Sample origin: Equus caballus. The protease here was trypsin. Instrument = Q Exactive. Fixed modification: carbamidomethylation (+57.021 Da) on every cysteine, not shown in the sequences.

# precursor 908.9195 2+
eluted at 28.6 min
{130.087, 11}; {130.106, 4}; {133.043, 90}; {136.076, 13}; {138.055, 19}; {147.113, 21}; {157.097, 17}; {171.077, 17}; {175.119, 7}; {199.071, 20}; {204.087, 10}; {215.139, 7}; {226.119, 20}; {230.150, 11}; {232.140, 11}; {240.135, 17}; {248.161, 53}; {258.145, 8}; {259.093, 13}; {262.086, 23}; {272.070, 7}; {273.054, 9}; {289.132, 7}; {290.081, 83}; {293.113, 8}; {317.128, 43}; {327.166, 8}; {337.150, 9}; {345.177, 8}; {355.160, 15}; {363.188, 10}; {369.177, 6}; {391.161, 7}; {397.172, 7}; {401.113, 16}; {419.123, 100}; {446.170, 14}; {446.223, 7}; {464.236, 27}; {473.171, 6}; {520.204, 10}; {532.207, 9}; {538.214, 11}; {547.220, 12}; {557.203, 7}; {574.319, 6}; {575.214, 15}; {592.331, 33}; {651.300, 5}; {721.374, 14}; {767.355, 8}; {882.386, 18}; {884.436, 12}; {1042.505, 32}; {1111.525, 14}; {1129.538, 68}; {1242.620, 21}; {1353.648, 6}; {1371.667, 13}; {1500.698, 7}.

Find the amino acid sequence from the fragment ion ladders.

The precursor appears at m/z 908.9195 with charge 2+; its neutral mass is 1815.824 Da.

y-ion series, C-terminus onward, starting at 19.018 (water plus a proton):
y1 147.113: +128.095 = K
y2 248.161: +101.048 = T
y3 363.188: +115.027 = D
y4 464.236: +101.048 = T
y5 592.331: +128.095 = K
y6 721.374: +129.043 = E
y7 884.436: +163.062 = Y
y9 1042.505: +158.069 = a gap that could be A + S, or G + T
y10 1129.538: +87.033 = S
y11 1242.620: +113.082 = L/I
y12 1371.667: +129.047 = E
y13 1500.698: +129.031 = E
Delta (MH+ - last y): 316.13 = a gap that could be C(+57.02) + R

From a start of one proton (1.007), the b ions read from the N-terminal end:
b(n) 157.097: +156.090 = a gap that could be R, or G + V
b(n) 317.128: +160.031 = C(+57.02)
b(n) 446.170: +129.042 = E
b(n) 575.214: +129.044 = E

Result: <gap 156.090>CEELS<gap 158.069>YEKTDTK, incomplete where a mass is shown. Leu and Ile weigh the same, so both are written L.

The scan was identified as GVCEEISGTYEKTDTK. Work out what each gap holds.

GV weighs 156.090, for the gap of 156.090.
GT weighs 158.069, for the gap of 158.069.
Total: 1815.820 Da calculated, 1815.824 Da from the precursor.

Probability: 0.99
Assigned peaks:
y1-17 130.09
immonium C(cam) 133.04
immonium Y 136.08
y1 147.11
b2 157.10
y2-18 230.15
internal EK-18 240.14
y2 248.16
internal EK 258.15
internal EE 259.09
internal CE-28 262.09
internal CE-18 272.07
a3 289.13
internal CE 290.08
internal YE 293.11
b3 317.13
y3-18 345.18
y3 363.19
internal CEE-18 401.11
internal CEE 419.12
b4 446.17
y4-18 446.22
y4 464.24
internal CEEI 532.21
a5 547.22
b5-18 557.20
y5-18 574.32
b5 575.21
y5 592.33
y6 721.37
y7 884.44
y9 1042.51
y10-18 1111.53
y10 1129.54
y11 1242.62
y12-18 1353.65
y12 1371.67
y13 1500.70